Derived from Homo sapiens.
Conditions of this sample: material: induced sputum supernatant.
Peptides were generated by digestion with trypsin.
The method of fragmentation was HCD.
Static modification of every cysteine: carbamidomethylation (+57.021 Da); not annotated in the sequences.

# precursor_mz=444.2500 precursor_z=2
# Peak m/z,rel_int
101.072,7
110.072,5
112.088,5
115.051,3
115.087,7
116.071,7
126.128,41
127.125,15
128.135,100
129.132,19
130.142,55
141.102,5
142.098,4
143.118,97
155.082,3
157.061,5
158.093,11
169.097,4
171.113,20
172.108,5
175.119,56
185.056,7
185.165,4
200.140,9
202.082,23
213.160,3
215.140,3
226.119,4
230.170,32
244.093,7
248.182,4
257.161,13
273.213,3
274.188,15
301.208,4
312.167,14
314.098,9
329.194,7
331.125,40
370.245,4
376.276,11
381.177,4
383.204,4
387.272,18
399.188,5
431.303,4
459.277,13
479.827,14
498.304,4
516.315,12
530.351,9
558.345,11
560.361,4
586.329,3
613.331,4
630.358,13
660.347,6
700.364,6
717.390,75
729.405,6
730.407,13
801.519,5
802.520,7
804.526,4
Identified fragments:
a2 143.118
y6 717.390
y1 175.119
SNE internal 331.125
b2 171.113
y3 387.272
y2 274.188
y5 630.358
y2-NH3 257.161
y4 516.315
y1-NH3 158.093
y6-NH3 700.364
immonium R-NH3 112.088
y3-NH3 370.245
y5-NH3 613.331
y4-H2O 498.304
Best match: AVSNEIVR, likely, 80% / AVSNQ[+0.9840]IVR, unlikely, 10%